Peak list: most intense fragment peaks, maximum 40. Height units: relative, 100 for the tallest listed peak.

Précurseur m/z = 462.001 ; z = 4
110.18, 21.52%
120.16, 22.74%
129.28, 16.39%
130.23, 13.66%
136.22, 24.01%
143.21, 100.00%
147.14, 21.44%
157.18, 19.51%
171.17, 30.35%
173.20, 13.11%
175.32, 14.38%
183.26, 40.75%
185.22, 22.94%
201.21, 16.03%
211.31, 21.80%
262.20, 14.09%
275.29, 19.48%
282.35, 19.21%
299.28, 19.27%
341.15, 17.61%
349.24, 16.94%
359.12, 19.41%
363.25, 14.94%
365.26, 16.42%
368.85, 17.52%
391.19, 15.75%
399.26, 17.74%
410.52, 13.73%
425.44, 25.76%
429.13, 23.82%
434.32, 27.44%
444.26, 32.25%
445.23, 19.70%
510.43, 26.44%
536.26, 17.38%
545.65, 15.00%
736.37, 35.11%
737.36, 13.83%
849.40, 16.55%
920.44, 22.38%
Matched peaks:
ion	m/z
y1	147.14
y2	262.20
y3	399.26
y4	536.26
y6	736.37
y6^2+	368.85
y7	849.40
y7^2+	425.44
y8	920.44
y9^2+	510.43
b2	171.17
b4-H2O	363.25
b5-H2O	434.32
a2	143.21
immonium H	110.18
y6 iso1	737.36
Hits:
1. GIPIATTTAVALAEHHDK (confident, 99%)
Mods: none
Calculated mass: 1843.9792 Da
Matched intensity: 47%
Bonds covered: 9 of 17
Stretches of unproven order: G1-I2, P3-A9, A13-E14

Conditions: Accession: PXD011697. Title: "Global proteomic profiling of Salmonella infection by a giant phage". Recorded for this sample: organism: Salmonella enterica serovar Typhimurium; material: cells; medium: M9CA medium with glucose. Proteins were subjected to digestion with trypsin. Tandem mass spectra were obtained on Orbitrap Fusion Lumos. Fragment m/z values are accurate only to about 0.5.